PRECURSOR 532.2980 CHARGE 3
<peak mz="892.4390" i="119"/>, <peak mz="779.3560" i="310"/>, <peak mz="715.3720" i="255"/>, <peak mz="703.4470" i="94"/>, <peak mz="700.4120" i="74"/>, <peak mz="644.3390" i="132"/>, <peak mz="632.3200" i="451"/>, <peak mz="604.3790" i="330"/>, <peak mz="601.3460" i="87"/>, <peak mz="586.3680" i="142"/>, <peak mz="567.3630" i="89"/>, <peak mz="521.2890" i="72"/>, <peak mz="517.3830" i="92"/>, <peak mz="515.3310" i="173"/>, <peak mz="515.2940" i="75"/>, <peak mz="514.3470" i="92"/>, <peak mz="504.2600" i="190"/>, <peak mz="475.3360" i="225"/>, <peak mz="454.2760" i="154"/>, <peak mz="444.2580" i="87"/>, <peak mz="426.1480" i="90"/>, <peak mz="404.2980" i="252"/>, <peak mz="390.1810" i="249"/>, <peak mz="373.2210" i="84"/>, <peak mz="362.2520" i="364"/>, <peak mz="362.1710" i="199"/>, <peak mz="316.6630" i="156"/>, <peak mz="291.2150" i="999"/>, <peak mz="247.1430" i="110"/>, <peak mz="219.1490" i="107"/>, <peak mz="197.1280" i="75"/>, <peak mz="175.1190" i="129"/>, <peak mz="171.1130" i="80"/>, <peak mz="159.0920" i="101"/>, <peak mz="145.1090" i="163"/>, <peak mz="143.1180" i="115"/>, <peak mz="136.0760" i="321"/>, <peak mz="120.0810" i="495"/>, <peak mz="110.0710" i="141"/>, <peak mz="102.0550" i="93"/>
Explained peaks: 291.2150 = y1 +K(+144.10); 362.2520 = y2 +A; 475.3360 = y3 +L; 604.3790 = y4 +E; 703.4470 = y5 +V; 373.2210 = b2 +(+144.10)-EV; 504.2600 = b3 +M; 632.3200 = b4 +Q; 779.3560 = b5 +M(+15.99); 892.4390 = b6 +L; 586.3680 = y4-H2O; 102.0550 = imm. E; 145.1090 = intact tag
Assignment: (+144.10)-EVMQM(+15.99)LVELAK(+144.10)
Probability correct: 0.99
Also possible: none found
Modified residues: an iTRAQ 4-plex tag on the N-terminus, oxidation on M5 and an iTRAQ 4-plex tag on K11
Matched intensity: 47%
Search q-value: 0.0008
Neutral mass: 1593.872 Da
Order taken from the database: E1-V2

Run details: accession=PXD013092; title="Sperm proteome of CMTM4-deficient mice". Sampled organism(s): Mus musculus. The sample: material: sperm; itraq mix: Cmtm4 knockout and wild type. The proteins underwent trypsin digestion. Note that the instrument was Q Exactive.